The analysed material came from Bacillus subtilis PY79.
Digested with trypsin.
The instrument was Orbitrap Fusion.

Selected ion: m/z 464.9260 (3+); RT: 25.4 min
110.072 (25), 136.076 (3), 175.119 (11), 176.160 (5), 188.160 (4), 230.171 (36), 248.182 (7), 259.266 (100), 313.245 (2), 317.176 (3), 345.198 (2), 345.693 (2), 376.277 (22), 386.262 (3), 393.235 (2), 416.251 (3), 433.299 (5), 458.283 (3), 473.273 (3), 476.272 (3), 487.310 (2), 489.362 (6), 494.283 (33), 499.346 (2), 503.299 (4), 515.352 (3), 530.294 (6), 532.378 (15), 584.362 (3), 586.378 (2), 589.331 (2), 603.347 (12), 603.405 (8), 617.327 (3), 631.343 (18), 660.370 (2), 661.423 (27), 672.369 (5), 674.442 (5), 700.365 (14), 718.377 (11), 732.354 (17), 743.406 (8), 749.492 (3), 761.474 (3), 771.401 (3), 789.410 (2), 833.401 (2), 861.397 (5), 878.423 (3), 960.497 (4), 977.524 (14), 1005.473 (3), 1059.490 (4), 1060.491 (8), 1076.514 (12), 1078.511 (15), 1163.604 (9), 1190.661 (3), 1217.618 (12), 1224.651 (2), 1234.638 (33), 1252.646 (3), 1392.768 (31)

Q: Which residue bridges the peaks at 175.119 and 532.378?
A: The interval measures 357.259 and matches lysine (K) with a TMT 6/10/11-plex tag, residue mass 357.258.

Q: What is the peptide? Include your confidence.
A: [TMT6plex]-WGGSDEK[TMT6plex]R, probability 0.99

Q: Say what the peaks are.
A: 175.119: y1, 532.378: y2, 661.423: y3, 977.524: y7, 416.251: b1, 473.273: b2, 530.294: b3, 617.327: b4, 732.354: b5, 861.397: b6, 515.352: y2-NH3, 960.497: y7-NH3, 589.331: a4, 833.401: a6, 1392.768: precursor, 230.171: cleaved tag
Likely also present: [TMT6plex]-TYHSANIK[TMT6plex] [z=3] - 376.277: y1, 489.362: y2, 494.283: b2, 603.405: y3, 631.343: b3, 674.442: y4, 718.377: b4, 761.474: y5, 789.410: b5